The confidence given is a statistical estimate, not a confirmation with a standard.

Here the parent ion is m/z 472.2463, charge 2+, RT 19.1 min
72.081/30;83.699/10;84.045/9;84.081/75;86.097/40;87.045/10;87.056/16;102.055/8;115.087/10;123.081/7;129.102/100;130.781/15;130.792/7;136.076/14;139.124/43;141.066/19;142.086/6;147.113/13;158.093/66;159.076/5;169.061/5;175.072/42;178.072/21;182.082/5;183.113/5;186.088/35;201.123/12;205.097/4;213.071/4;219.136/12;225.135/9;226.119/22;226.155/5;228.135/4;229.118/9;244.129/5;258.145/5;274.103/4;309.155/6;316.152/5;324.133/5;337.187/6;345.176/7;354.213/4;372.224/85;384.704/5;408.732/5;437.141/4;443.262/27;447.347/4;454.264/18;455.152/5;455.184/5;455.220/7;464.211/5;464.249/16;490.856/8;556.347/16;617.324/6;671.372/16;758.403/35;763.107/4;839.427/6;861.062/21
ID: NASDLAPQK
Chance of being right: 0.99
PTMs: none
Elemental formula: C39H66N12O15
Error: +1.0 ppm
Intensity explained: 53%
Bonds covered: 6 of 8
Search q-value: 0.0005
From protein: Lysine-specific demethylase 4A (KDM4A, O75164)
Residues: 691-699
Species: Homo sapiens
Precursor neutral mass: 942.478 Da
Order not shown by the fragments: N1-A2, P7-Q8
Matched peaks: y1 at 147.113, y3 at 372.224, y4 at 443.262, y5 at 556.347, y6 at 671.372, y7 at 758.403, b2 at 186.088, y1-18 at 129.102, y2-17 at 258.145, y3-18 at 354.213, b2-17 at 169.061, a1 at 87.056, a2 at 158.093, internal ASD at 274.103, internal SDL at 316.152, imm Q-17 at 84.045, imm K-17 at 84.081, imm L/I at 86.097

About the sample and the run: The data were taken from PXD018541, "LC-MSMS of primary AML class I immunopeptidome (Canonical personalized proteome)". The sample was taken from Homo sapiens. Experimental condition: material: leukemic blasts; clinical group: acute myeloid leukemia; extract: MHC class I peptides. The samples were not digested with a protease. Mass spectrometer used: Q Exactive HF.